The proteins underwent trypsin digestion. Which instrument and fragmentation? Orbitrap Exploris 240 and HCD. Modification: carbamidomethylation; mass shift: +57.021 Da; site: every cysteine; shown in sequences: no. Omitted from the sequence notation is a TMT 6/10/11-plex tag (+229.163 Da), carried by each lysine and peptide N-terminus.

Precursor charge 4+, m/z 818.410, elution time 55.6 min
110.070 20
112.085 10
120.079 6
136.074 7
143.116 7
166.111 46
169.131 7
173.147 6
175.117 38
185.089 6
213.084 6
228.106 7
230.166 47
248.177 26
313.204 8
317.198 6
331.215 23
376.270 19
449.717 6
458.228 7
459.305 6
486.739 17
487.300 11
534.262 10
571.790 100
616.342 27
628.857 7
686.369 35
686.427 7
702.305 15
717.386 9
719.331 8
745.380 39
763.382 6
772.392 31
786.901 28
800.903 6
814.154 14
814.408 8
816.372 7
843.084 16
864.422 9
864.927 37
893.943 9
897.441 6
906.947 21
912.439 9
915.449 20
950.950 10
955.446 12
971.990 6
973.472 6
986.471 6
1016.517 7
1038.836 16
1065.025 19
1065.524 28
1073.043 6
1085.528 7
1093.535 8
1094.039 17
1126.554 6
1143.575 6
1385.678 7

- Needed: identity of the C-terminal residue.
  R (arginine).

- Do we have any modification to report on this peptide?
  Yes, record deamidation on N17 and deamidation on N26.

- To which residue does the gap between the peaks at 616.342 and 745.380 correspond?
  Delta = 129.038; match: glutamate (E) (residue mass 129.043).

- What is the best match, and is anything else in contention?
  1. SGLEEPGKDGDGQTLAN[+0.9840]GLGPVGESN[+0.9840]RR [almost certain, 98%]

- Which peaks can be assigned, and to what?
  571.79 = y11 2+, 230.17 = intact tag, 166.11 = y2 2+, 745.38 = b5, 175.12 = y1, 864.93 = b13 2+, 686.37 = b9 2+, 772.39 = b11 2+, 1065.52 = b17 2+ 13C, 616.34 = b4, 331.22 = y2, 906.95 = b14-NH3 2+, 915.45 = y8, 1065.03 = b17 2+, 1094.04 = b18 2+ 13C, 486.74 = y9 2+, 702.31 = y6-NH3, 814.15 = parent-NH3 4+, 955.45 = y9-NH3, 487.30 = b3, 112.09 = Imm-R-NH3, 717.39 = a5, 864.42 = y17 2+, 814.41 = parent-NH3 4+ 13C, 1093.54 = b18 2+, 719.33 = y6, 313.20 = y2-H2O, 458.23 = y8 2+, 628.86 = b8 2+, 763.38 = b11-H2O 2+, 971.99 = b15 2+, 459.31 = a3, 800.90 = b12 2+, 317.20 = b1, 897.44 = y8-H2O, 449.72 = y8-NH3 2+

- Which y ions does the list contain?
  y1, y2, y6, y8, y9, y11 and y17.